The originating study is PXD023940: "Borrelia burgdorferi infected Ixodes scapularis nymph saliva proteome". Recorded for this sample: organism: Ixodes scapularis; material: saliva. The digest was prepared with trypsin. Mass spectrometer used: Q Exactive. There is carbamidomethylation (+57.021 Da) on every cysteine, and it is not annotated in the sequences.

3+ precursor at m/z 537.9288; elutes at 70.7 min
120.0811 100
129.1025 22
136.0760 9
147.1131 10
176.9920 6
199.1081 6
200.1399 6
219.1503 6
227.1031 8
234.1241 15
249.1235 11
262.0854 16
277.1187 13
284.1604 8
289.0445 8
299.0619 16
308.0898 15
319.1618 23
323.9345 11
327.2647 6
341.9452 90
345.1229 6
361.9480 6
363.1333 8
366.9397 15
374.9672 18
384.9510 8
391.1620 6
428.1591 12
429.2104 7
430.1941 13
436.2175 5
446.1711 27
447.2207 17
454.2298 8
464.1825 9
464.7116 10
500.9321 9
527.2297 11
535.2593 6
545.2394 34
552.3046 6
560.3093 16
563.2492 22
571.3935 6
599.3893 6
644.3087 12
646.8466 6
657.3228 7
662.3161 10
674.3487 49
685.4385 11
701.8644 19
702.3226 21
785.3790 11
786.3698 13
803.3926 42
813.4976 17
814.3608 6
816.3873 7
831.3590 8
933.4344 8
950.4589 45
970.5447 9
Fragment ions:
  120.08 F immonium
  674.35 y6
  950.46 y8
  803.39 y7
  545.24 b5-H2O
  446.17 b4-H2O
  319.16 y3
  563.25 b5
  129.10 y1-H2O
  447.22 y4
  262.09 b2
  560.31 y5
  430.19 y4-NH3
  786.37 y7-NH3
  277.12 int. FE
  644.31 b6-H2O
  249.12 int. FE-CO
  785.38 y7-H2O
  147.11 y1
  662.32 b6
  464.18 b4
  363.13 b3
  933.43 y8-NH3
  657.32 y6-NH3
  429.21 y4-H2O
  345.12 b3-H2O
  535.26 a5
  391.16 int. FEN
Best hit: TCTTVVFENLQGDK, probability 0.99
Elemental formula: C68H110N18O25S
Mass error: +2.2 ppm
Matched intensity: 57%
Backbone bonds with an ion: 11 of 13
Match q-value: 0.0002
Observed mass: 1610.765 Da
Order not shown by the fragments: T1-C2, G12-D13